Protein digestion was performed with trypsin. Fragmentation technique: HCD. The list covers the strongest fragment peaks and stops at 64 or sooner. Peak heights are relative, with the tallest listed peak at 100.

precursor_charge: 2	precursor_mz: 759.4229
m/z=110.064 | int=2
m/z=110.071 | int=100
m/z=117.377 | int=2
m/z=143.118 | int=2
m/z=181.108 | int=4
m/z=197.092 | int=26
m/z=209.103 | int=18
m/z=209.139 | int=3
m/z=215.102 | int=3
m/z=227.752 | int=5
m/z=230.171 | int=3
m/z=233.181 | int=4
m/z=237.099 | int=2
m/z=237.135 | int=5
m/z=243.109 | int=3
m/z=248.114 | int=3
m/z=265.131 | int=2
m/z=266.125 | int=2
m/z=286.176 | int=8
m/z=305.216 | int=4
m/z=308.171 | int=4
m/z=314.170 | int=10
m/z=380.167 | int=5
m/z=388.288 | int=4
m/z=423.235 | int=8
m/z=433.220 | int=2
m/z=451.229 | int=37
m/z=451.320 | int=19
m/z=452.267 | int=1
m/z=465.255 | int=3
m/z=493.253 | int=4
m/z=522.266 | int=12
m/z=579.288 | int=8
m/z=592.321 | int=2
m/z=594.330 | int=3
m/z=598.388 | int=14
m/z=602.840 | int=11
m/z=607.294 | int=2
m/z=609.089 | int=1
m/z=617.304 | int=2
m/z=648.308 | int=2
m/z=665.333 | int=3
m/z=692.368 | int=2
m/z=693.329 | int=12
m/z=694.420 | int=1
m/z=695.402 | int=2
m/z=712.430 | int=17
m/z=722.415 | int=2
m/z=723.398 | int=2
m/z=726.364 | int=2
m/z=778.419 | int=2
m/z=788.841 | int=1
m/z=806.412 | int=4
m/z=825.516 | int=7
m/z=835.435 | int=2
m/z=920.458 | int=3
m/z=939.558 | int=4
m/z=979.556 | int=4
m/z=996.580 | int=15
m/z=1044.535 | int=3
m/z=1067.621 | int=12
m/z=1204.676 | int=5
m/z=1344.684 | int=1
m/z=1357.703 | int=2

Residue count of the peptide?
Peptide length = 11 residues.

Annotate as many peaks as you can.
451.320 is y1 | 598.388 is y2 | 712.430 is y3 | 825.516 is y4 | 939.558 is y5 | 996.580 is y6 | 1067.621 is y7 | 1204.676 is y8 | 602.840 is y8++ | 215.102 is b2 | 314.170 is b3 | 451.229 is b4 | 522.266 is b5 | 579.288 is b6 | 693.329 is b7 | 806.412 is b8 | 920.458 is b9 | 694.420 is y3-H2O | 695.402 is y3-NH3 | 979.556 is y6-NH3 | 594.330 is y8-NH3++ | 197.092 is b2-H2O | 433.220 is b4-H2O | 286.176 is a3 | 423.235 is a4 | 665.333 is a7 | 778.419 is a8 | 181.108 is int(HA-CO) | 209.103 is int(HA) | 209.139 is int(VH-CO) | 237.135 is int(VH) | 243.109 is int(AGN) | 266.125 is int(HAG) | 308.171 is int(AVH) | 380.167 is int(HAGN) | 110.071 is imm. H | 305.216 is intact tag

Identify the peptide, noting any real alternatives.
[+42.0106]-TAVHAGNINFK[+304.2071] (prob. 0.99)

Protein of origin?
Catenin alpha-1 (CTNNA1, P35221), residues 2 to 12.